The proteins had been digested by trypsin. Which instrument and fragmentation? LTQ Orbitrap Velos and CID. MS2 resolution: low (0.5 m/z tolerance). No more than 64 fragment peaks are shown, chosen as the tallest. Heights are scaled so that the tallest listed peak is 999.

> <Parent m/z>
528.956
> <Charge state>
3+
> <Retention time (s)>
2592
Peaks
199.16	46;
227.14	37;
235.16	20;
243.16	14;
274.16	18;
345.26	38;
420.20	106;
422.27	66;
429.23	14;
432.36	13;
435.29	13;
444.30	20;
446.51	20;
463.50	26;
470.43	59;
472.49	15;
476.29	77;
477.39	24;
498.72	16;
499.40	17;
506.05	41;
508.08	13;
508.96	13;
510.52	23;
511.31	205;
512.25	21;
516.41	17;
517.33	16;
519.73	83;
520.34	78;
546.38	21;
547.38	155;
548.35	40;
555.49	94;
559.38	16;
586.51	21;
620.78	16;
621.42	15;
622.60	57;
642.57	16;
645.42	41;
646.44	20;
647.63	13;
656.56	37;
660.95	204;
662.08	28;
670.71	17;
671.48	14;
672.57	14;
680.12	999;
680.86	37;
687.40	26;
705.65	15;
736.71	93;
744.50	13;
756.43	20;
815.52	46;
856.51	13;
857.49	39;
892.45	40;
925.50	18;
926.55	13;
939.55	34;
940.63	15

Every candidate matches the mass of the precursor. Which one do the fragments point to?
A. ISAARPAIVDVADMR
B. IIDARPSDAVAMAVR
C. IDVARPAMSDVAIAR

IIDARPSDAVAMAVR (B). Looking at matched b and y ions, we get 5 for A, 18 for B and 4 for C.

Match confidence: 99%
Matched peaks:
* 345.26 = y3 +AVR
* 476.29 = y4 +M
* 547.38 = y5 +A
* 622.60 = y12 2+
* 680.12 = y13 2+ +D
* 736.71 = y14 2+ +I
* 227.14 = b2 +II
* 939.55 = b9
* 470.43 = b9 2+
* 519.73 = b10 2+ +V
* 555.49 = b11 2+ +A
* 656.56 = b13 2+ +MA
* 546.38 = b11-H2O 2+
* 199.16 = a2
* 477.39 = y4 iso1
* 548.35 = y5 iso1
* 940.63 = b9 iso1